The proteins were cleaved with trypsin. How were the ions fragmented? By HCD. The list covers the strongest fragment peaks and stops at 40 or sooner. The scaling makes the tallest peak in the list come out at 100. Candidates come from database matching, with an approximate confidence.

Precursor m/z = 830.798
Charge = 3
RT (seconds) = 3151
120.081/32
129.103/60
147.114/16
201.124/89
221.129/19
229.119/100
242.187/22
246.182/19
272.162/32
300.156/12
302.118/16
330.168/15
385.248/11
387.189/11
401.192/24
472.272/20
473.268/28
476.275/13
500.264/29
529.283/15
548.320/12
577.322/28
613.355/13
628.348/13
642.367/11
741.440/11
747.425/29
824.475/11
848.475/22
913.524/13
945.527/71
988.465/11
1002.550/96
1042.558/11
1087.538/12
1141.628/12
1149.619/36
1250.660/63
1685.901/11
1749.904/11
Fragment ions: y1 +K (147.11), y2 +V (246.18), y4 +TE (476.28), y5 +T (577.32), y7 +GL (747.43), y8 +T (848.48), y9 +P (945.53), y9^2 (473.27), y10 +G (1002.55), y11 +F (1149.62), y12 +T (1250.66), b2 +VE (229.12), b3 +T (330.17), b4 +G (387.19), b11 (1141.63), y1-18 (129.10), a2 (201.12), int IK (242.19), int TGL (272.16), int PGM(ox) (302.12), immonium F (120.08)
Peptide: VETGVIKPGM(ox)LVTFGPTGLTTEVK (weak, 60%); VETGVLKPGM(ox)LVTFGPTGLTTEVK (very weak, 30%)